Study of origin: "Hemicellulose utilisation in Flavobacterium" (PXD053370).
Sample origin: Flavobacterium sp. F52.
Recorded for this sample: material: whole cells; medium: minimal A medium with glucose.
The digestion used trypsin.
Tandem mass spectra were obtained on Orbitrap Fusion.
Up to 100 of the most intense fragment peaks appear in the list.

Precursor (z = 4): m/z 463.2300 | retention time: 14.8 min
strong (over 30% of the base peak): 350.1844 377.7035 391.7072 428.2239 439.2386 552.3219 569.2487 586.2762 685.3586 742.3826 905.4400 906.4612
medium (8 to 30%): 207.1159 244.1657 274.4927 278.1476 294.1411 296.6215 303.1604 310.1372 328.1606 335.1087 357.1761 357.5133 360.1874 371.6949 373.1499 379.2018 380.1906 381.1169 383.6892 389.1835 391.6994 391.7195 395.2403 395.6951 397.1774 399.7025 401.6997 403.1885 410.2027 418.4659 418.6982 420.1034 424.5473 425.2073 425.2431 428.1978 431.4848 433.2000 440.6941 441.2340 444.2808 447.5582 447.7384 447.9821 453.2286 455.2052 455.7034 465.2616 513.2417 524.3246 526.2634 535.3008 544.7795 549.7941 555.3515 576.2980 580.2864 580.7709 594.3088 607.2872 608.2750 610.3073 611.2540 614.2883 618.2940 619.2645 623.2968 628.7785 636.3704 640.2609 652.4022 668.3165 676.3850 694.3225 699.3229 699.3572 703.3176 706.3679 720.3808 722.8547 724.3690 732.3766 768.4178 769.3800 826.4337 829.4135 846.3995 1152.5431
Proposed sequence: LNRPSMM[Oxidation]VYGGSIHSGK (prob. 90%)
Monoisotopic mass: 1848.8975 Da; Intensity explained: 25%; Backbone bonds with an ion: 7 of 16; Precursor neutral mass: 1848.891 Da
Matched peaks: 428.2239 -> y4, 685.3586 -> y7, 742.3826 -> y8, 371.6949 -> y8^2, 905.4400 -> y9, 453.2286 -> y9^2, 428.1978 -> y12^3, 699.3572 -> b6, 350.1844 -> b6^2, 846.3995 -> b7, 724.3690 -> y8-18